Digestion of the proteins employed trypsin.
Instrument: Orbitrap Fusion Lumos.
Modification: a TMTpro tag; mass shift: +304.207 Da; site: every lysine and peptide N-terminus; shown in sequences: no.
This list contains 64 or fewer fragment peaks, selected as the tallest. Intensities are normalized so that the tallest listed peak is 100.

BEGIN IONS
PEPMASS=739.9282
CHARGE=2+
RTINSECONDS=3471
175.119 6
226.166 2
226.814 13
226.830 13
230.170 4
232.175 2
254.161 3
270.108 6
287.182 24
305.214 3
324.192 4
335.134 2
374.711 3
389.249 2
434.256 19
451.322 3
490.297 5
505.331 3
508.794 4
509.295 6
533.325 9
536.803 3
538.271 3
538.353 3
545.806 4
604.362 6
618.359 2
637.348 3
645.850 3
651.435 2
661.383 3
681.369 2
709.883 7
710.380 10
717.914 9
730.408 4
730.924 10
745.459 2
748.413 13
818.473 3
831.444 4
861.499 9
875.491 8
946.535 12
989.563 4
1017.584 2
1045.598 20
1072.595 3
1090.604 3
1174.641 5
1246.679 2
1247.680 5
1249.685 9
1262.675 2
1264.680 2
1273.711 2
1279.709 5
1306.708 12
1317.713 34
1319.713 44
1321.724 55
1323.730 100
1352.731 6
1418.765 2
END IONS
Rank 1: EVAGSIQTLTR
Estimated confidence: 0.99
Other candidates: none found
PTMs: only the fixed ones | Formula: C57[13C]7H112N16[15N]2O21 | Calculated mass: 1477.8425 Da | Explained intensity: 25% | Bonds covered: 9 of 10 | Neutral mass: 1477.842 Da | Order not fixed by the main ion series: L9-T10
Assigned peaks:
175.119,y_1
305.214,tag ion
389.249,y_3
434.256,b_1
490.297,y_4
505.331,a_2
533.325,b_2
604.362,b_3
618.359,y_5
661.383,b_4
730.408,b_5-H2O
730.924,prec-H2O++
748.413,b_5
818.473,y_7
861.499,b_6
875.491,y_8
946.535,y_9
989.563,b_7
1045.598,y_10
1072.595,b_8-H2O
1090.604,b_8